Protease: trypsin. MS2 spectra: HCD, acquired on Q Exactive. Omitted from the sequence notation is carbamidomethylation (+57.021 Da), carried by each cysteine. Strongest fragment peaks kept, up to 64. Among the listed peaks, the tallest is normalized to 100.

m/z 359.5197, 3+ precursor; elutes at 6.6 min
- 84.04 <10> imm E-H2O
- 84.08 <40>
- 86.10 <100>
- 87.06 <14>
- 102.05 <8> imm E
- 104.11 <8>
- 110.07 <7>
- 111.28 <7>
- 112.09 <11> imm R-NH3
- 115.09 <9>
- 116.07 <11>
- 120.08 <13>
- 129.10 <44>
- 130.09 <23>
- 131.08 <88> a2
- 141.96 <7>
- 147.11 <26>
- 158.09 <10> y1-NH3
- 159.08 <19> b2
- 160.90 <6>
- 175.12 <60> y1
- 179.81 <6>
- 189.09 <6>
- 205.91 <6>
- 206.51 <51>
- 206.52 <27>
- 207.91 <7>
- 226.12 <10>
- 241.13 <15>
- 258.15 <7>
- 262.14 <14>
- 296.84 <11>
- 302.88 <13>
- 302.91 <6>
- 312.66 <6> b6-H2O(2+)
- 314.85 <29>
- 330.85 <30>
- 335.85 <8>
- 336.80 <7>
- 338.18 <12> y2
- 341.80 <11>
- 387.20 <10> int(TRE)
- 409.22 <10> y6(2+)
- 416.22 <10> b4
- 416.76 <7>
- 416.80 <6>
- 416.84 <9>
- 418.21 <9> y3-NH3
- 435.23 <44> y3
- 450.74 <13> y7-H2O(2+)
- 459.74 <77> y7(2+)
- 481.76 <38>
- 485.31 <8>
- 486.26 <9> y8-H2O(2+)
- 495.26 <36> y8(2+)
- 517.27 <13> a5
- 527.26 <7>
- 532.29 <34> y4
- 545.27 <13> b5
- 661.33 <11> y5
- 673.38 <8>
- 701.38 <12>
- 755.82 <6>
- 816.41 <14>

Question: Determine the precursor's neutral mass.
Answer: 1075.537 Da, which is the difference m/z − 1.00728 multiplied by 3.

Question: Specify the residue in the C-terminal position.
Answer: R, arginine.

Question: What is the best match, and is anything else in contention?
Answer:
1) SATREPPYR (prob. 99%)

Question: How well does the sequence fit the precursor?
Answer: Taking 359.5210 as the calculated m/z, the error equals -3.5 ppm.

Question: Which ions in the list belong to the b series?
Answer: b2, b4 and b5.

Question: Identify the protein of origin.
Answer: Matrin-3 (Matr3, Q8K310), residues 164 to 172 (other genes whose proteins hold it: 1).

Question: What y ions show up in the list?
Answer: y1, y2, y3, y4, y5, y6, y7 and y8.